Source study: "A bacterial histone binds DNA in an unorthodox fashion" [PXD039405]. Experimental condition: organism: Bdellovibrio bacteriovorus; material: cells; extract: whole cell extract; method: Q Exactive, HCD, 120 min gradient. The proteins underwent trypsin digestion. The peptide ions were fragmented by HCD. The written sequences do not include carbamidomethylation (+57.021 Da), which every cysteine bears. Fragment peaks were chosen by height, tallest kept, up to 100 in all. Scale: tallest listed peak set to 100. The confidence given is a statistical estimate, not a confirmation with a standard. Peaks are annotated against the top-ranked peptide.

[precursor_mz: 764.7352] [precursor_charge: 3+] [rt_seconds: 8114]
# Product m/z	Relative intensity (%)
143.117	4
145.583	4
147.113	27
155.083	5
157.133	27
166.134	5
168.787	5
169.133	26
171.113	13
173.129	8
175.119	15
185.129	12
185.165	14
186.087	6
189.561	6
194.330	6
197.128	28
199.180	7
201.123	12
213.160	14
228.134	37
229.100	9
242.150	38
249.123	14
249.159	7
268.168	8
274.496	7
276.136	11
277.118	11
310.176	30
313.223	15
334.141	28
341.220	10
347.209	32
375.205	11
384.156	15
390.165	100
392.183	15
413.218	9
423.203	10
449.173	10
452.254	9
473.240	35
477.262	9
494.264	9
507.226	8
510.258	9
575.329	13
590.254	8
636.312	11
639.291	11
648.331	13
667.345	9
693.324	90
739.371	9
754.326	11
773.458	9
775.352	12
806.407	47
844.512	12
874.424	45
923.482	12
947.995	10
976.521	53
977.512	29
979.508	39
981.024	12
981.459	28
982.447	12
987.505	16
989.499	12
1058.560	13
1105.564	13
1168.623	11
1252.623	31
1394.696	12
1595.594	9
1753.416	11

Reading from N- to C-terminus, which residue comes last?
Lysine (K).

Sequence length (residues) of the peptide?
A total of 21 residues.

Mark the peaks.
{"147.113": "y1 +K", "310.176": "y2 +Y", "473.240": "y3 +Y", "636.312": "y4 +Y", "693.324": "y5 +G", "806.407": "y6 +L", "976.521": "y8 +GL", "1105.564": "y9 +E", "1252.623": "y10 +F", "185.129": "b2 +AI", "242.150": "b3 +G", "341.220": "b4 +V", "667.345": "y11-H2O^2", "923.482": "b10-H2O", "157.133": "a2", "313.223": "a4", "334.141": "FEG internal", "384.156": "GYY internal"}

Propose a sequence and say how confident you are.
AIGVVQGQTSVFEGLLGYYYK (confidence 99%)